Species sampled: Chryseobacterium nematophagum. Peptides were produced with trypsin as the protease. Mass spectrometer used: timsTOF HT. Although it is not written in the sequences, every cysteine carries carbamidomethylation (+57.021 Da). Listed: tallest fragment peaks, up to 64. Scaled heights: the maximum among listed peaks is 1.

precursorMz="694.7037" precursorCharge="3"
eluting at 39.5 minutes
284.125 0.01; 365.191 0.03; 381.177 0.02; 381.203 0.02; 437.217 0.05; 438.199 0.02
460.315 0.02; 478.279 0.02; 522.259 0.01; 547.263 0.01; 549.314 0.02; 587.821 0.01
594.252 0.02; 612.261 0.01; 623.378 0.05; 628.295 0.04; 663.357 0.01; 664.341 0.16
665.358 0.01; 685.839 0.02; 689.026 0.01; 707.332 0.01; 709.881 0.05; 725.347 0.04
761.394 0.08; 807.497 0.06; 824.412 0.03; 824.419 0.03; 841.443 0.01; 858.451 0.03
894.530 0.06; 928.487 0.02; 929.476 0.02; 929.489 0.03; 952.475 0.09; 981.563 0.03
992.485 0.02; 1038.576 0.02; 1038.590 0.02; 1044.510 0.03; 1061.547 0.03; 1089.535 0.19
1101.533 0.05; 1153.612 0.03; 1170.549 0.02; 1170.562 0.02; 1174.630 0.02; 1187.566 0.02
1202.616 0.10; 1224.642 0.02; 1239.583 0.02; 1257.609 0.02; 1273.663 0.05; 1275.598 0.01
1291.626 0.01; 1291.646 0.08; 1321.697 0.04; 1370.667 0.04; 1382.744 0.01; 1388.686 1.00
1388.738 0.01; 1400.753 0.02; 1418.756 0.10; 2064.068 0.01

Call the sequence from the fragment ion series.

From precursor m/z 694.7037 and charge 3+, the neutral mass comes to 2081.089 Da.

y series, read from the C-terminus, starting from water plus a proton (19.018):
y(n) 460.315: +441.297 = a stretch of undetermined residues
y(n) 623.378: +163.063 = Y
y(n) 807.497: +184.119 = a gap that fits A + L/I (order open)
y(n) 894.530: +87.033 = S
y(n) 981.563: +87.033 = S
y(n) 1038.590: +57.027 = G
y(n) 1153.612: +115.022 = D
y(n) 1224.642: +71.030 = A
y(n) 1321.697: +97.055 = P
y(n) 1418.756: +97.059 = P
Final y -> MH+: 663.34 = a stretch of undetermined residues

b series, reading in from the N-terminus, initial value a proton (1.007):
b(n) 365.191: +364.184 = a stretch of undetermined residues
b(n) 478.279: +113.088 = L/I
b(n) 549.314: +71.035 = A
b(n) 664.341: +115.027 = a mass that would fit D
b(n) 761.394: +97.053 = P
b(n) 858.451: +97.057 = P
b(n) 929.489: +71.038 = A
b(n) 1044.510: +115.021 = D
b(n) 1101.533: +57.023 = G
b(n) 1275.598: +174.065 = a mass that would fit S + S
b(n) 1388.686: +113.088 = L/I

b 1388.686 plus y 623.378 differs from the neutral mass plus two protons by 71.04 = A

Sequence with mass gaps: {364.184}LA{115.027}PPADGSSLAY{441.297}. L is written for L/I.

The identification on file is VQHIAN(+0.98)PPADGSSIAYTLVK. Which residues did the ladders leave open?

364.184: VQH, 364.186 by calculation
115.027: N(+0.98), 115.027 by calculation
441.297: TLVK, 441.295 by calculation
Total: 2081.079 Da calculated, 2081.089 Da from the precursor.

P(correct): 99%
Annotation:
460.315  y4
623.378  y5
807.497  y7
894.530  y8
981.563  y9
1038.590  y10
1153.612  y11
1224.642  y12
1321.697  y13
1418.756  y14
709.881  y14++
365.191  b3
478.279  b4
549.314  b5
664.341  b6
761.394  b7
381.203  b7++
858.451  b8
929.489  b9
1044.510  b10
1101.533  b11
1275.598  b13
1388.686  b14
1400.753  y14-H2O
1170.549  b12-H2O
1370.667  b14-H2O
685.839  b14-H2O++
689.026  precursor-NH3+++
284.125  internal AN(+0.98)P
381.177  internal AN(+0.98)PP
437.217  internal HIAN(+0.98)
438.199  internal PPADG